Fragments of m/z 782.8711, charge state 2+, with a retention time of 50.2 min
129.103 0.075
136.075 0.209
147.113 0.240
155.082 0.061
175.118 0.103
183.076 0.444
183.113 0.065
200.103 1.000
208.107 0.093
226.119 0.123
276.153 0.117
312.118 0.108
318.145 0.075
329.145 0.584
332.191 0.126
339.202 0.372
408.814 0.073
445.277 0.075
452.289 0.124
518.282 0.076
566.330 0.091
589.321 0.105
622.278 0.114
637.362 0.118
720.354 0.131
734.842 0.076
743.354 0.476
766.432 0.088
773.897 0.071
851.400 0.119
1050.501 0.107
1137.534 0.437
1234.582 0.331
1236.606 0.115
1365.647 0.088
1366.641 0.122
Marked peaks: 147.113 y1 +K | 276.153 y2 +E | 518.282 y4 +EL | 589.321 y5 +A | 720.354 y6 +M | 851.400 y7 +M | 1050.501 y9 +AQ | 1137.534 y10 +S | 1236.606 y11 +V | 1365.647 y12 +E | 200.103 b2 +AQ | 329.145 b3 +E | 129.103 y1-H2O | 183.076 b2-NH3 | 312.118 b3-NH3 | 1366.641 y12 M+1
Sequences that fit: {"AQEVSAQMMAELEK": 0.99}
Monoisotopic mass: 1563.7273 Da
Precursor error: +0.2 ppm
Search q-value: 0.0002

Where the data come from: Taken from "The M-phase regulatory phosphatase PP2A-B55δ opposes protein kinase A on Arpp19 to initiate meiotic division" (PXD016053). The sample under study is from Xenopus laevis. The digest was prepared with trypsin. The mass spectrometer was Q Exactive Plus.